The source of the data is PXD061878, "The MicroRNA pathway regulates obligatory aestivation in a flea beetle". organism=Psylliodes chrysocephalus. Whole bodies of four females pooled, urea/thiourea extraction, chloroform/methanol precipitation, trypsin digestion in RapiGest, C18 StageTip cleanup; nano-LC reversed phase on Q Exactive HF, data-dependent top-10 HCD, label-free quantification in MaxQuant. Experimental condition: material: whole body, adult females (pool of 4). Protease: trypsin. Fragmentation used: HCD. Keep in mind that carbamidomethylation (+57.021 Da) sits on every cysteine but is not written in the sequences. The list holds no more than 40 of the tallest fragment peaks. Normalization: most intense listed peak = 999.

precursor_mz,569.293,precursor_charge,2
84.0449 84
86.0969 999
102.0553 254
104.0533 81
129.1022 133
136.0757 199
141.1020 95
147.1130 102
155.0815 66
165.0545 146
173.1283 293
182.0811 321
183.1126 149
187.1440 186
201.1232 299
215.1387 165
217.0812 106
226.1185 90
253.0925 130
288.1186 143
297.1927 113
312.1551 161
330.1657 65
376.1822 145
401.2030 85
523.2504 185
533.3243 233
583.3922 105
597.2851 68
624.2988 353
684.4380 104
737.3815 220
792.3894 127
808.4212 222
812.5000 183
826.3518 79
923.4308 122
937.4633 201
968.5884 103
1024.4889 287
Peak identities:
m/z 147.1130: y1 +K
m/z 376.1822: y3 +ND
m/z 523.2504: y4 +F
m/z 624.2988: y5 +T
m/z 737.3815: y6 +L
m/z 808.4212: y7 +A
m/z 937.4633: y8 +E
m/z 1024.4889: y9 +S
m/z 201.1232: b2 +LS
m/z 330.1657: b3 +E
m/z 401.2030: b4 +A
m/z 129.1022: y1-18
m/z 183.1126: b2-18
m/z 312.1551: b3-18
m/z 173.1283: a2
m/z 187.1440: int(LT-28)
m/z 215.1387: int(LT)
m/z 217.0812: int(SE)
m/z 288.1186: int(SEA)
m/z 84.0449: E-18 immonium
m/z 86.0969: L/I immonium
m/z 102.0553: E immonium
Call: LSEALTFNDK (prob. 99%)
Mods: none
Elemental formula: C50H80N12O18
Calculated monoisotopic mass: 1136.5714 Da
Matched intensity: 67%
Bond coverage: 8 of 9
Species: Psylliodes chrysocephalus
Stretches of unproven order: N8-D9